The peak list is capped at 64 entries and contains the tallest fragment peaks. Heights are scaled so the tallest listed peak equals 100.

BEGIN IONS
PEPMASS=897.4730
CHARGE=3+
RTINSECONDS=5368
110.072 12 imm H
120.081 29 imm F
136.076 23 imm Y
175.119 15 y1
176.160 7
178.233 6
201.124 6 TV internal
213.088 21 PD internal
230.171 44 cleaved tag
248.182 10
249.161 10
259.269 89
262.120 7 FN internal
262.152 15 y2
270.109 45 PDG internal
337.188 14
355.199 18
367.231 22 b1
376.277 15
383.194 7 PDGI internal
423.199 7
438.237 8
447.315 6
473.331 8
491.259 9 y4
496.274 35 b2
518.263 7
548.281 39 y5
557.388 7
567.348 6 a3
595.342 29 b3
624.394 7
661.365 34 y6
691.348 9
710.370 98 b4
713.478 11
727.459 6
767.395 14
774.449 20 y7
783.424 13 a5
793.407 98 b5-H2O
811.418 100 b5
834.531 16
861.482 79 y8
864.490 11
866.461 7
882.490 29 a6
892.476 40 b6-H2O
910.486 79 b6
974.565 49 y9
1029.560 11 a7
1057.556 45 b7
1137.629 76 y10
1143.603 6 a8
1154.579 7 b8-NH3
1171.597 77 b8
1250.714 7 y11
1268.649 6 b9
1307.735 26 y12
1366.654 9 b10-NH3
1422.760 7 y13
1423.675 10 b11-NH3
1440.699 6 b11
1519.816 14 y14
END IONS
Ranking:
* [TMT6plex]-HEVDTVFNPDGIYISLIGTQSR - confident
Elemental formula: C117[13C]4H189N30[15N]O38
Intensity explained: 82%
Bonds covered: 20 of 21
Source protein: Uncharacterized protein YuzC (yuzC, O32089)
Location: 82-103
Precursor neutral mass: 2689.397 Da
Residues the ladder does not order: T19-Q20

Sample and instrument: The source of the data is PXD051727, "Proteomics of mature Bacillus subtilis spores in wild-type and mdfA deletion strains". Origin (species): Bacillus subtilis PY79. Sample details: strain: PY79; material: mature spores; extract: high pH reversed-phase peptide fraction; fraction: 4. Digested with trypsin. Run on Orbitrap Fusion.